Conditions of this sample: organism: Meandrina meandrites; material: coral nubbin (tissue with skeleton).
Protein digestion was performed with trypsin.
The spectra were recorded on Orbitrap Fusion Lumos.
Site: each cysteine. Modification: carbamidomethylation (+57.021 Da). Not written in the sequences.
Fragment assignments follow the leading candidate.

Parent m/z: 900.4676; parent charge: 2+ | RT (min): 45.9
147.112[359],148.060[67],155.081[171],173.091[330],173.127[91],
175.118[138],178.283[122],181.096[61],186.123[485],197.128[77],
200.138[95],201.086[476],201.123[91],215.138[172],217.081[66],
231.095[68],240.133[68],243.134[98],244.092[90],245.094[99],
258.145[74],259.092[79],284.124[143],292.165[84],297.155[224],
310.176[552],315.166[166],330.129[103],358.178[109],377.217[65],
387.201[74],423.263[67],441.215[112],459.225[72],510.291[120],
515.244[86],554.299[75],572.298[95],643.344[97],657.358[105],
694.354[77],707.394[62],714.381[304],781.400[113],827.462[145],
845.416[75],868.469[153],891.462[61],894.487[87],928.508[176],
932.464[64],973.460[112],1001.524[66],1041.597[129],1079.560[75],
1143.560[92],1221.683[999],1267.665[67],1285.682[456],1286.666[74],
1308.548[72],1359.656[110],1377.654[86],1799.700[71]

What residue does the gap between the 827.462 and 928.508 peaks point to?
The match is threonine (T): gap 101.046, residue mass 101.048.

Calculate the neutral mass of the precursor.
1798.921 Da; that is (m/z − 1.00728) times 2.

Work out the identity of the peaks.
147.112 (y1); 310.176 (y2); 423.263 (y3); 510.291 (y4); 657.358 (y5); 714.381 (y6); 827.462 (y7); 928.508 (y8); 1041.597 (y9); 1285.682 (y11); 643.344 (y11^2+); 707.394 (y12^2+); 201.086 (b2); 330.129 (b3); 515.244 (b5); 973.460 (b9); 1143.560 (b11); 1377.654 (b13); 292.165 (y2-H2O); 1221.683 (y11-CH4SO); 1267.665 (y11-H2O); 1359.656 (b13-H2O); 173.091 (a2); 868.469 (precursor-CH4SO^2+); 891.462 (precursor-H2O^2+); 173.127 (int SI-CO); 186.123 (int GK); 197.128 (int LT-H2O); 201.123 (int SI); 215.138 (int LT); 231.095 (int EE-CO); 245.094 (int PM(ox)); 259.092 (int EE); 297.155 (int EGK-H2O); 315.166 (int EGK); 358.178 (int PM(ox)L); 459.225 (int PM(ox)LT)

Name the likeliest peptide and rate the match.
AEEGKPM(ox)LTIGFSIYK
Confidence in the match: 99%
Not ruled out: none close